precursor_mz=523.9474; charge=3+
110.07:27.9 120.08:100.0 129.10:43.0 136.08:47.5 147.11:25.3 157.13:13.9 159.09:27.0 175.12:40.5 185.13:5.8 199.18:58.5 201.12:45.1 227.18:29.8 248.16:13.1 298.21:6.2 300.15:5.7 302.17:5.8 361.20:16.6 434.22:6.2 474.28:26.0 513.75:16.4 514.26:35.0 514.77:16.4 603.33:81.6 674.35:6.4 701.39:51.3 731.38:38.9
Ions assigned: 157.13 is internal LA-CO | 159.09 is imm W | 175.12 is y1 | 185.13 is internal LA | 199.18 is a2 | 227.18 is b2 | 298.21 is b3 | 300.15 is internal ALD | 361.20 is y2 | 474.28 is y3 | 513.75 is y9-H2O++ | 603.33 is y4 | 731.38 is y6
Proposed sequence: LLALDPDTGAEIWR
ID confidence: near certain, 99%
Modified residues: none
Formula: C71H112N18O22
Explained intensity: 46%
Backbone bonds with an ion: 7 of 13
Source protein: Quinoprotein glucose dehydrogenase (gcd, Q88MX4)
Position in protein: 239-252
Protein's organism: Pseudomonas putida
Observed mass: 1568.820 Da
Stretches of unproven order: L4-T8, G9-A10

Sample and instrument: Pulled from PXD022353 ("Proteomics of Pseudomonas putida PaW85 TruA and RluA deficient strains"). Organism(s): Pseudomonas putida KT2440. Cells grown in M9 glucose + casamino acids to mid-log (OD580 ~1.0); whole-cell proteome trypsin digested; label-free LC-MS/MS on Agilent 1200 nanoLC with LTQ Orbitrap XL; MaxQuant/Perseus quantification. Experimental condition: strain: PaW85 (KT2440 isogenic); material: whole cells; genotype: wild type; medium: M9 glucose + casamino acids; time: mid-log phase. Proteolytic enzyme: trypsin. The spectra were recorded on LTQ Orbitrap XL.